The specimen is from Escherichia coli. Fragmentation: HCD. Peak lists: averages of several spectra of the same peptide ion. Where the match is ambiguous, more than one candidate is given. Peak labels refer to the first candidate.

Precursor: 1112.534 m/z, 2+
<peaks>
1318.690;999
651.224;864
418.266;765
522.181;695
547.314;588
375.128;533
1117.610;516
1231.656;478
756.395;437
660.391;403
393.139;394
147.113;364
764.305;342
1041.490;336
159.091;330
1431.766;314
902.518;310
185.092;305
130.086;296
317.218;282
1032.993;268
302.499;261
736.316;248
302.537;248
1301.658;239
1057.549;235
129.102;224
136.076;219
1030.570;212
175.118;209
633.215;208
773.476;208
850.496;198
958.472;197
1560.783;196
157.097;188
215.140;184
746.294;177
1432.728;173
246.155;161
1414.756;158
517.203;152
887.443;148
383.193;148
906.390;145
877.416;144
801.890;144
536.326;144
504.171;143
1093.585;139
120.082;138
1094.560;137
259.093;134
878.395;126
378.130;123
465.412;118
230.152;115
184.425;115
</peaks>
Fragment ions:
  147.113 y1 +K
  317.218 y3 +GI
  418.266 y4 +T
  547.314 y5 +E
  660.391 y6 +L
  773.476 y7 +L
  902.518 y8 +E
  1030.570 y9 +Q
  1117.610 y10 +S
  1231.656 y11 +N
  1318.690 y12 +S
  1431.766 y13 +L
  1041.490 y18++
  906.390 b8
  129.102 y1-H2O
  130.086 y1-NH3
  1301.658 y12-NH3
  1414.756 y13-NH3
  1032.993 y18-NH3++
  517.203 b5-H2O
  878.395 a8
  157.097 internal PS-CO
  185.092 internal PS
  259.093 internal EE
  375.128 internal PSY[+44.9851]-H2O
  393.139 internal PSY[+44.9851]
  522.181 internal PSY[+44.9851]E
  651.224 internal PSY[+44.9851]EE
  764.305 internal PSY[+44.9851]EEL
  136.076 Imm-Y
Candidate: AAPSY[+44.9851]EELSNSQELLETGIK
Conf.: 99%
Formula: C94H150N24O38 | Monoisotopic mass: 2223.0543 Da | Share of listed intensity explained: 68% | From protein: ATP synthase subunit beta (atpD, P0ABB4) | Taxon: Escherichia coli